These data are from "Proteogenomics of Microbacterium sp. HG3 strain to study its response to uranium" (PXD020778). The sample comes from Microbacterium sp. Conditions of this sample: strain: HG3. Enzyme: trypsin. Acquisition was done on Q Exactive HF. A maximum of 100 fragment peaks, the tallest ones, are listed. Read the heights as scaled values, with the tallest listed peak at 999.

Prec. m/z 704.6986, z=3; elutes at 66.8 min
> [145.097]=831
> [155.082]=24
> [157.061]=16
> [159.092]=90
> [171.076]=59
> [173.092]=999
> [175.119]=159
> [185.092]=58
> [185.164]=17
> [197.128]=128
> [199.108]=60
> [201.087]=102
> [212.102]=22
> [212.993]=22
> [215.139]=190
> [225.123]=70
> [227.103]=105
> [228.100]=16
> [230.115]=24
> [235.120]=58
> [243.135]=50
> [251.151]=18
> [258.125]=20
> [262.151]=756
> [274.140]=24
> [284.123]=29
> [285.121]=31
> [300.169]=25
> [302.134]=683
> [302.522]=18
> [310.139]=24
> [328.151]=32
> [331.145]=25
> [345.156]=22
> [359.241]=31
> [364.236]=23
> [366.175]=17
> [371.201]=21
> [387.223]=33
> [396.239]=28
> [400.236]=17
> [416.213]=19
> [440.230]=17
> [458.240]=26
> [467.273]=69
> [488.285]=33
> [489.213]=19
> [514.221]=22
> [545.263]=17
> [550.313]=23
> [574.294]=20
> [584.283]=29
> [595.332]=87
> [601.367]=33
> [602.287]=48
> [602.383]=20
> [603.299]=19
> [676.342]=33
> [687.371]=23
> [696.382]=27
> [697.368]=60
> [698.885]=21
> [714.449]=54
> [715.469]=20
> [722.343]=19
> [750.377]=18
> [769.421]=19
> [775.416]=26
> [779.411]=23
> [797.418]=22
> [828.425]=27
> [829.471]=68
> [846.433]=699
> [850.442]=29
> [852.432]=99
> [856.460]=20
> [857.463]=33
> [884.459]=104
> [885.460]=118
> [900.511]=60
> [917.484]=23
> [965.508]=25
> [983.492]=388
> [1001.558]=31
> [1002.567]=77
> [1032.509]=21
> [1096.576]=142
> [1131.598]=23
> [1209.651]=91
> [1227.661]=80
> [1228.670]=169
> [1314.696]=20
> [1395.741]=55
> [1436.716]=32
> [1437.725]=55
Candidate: TAEIGSSAWLIHPTTAVDSR
Confidence: almost certain, 99%
Formula: C92H146N26O31
Calculated mass: 2111.0647 Da
Precursor mass error: +4.4 ppm
Share of listed intensity explained: 69%
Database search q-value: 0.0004
Measured neutral mass: 2111.074 Da
Residues the ladder does not order: T1-A2, I4-A8, P13-D18
Marked peaks: 175.12 [y1], 262.15 [y2], 846.43 [y8], 983.49 [y9], 1096.58 [y10], 1209.65 [y11], 1395.74 [y12], 173.09 [b2], 302.13 [b3], 458.24 [y4-H2O], 230.12 [y4-NH3^2+], 828.43 [y8-H2O], 155.08 [b2-H2O], 284.12 [b3-H2O], 145.10 [a2], 199.11 [int(PT)], 201.09 [int(AE)], 215.14 [int(EI-CO)], 225.12 [int(EI-H2O)], 235.12 [int(HP)], 243.14 [int(EI)], 251.15 [int(IH)], 258.13 [int(AW)], 274.14 [int(TTA)], 300.17 [int(WL)], 345.16 [int(SAW)], 364.24 [int(LIH)], 550.31 [int(WLIH)], 159.09 [immonium W]
Apparently also in the isolation window: TAGFDAAVFEGPAR, charge 2, m/z 704.85; its peaks: 676.34 [y6], 775.42 [y7], 917.48 [y9], 1032.51 [y10]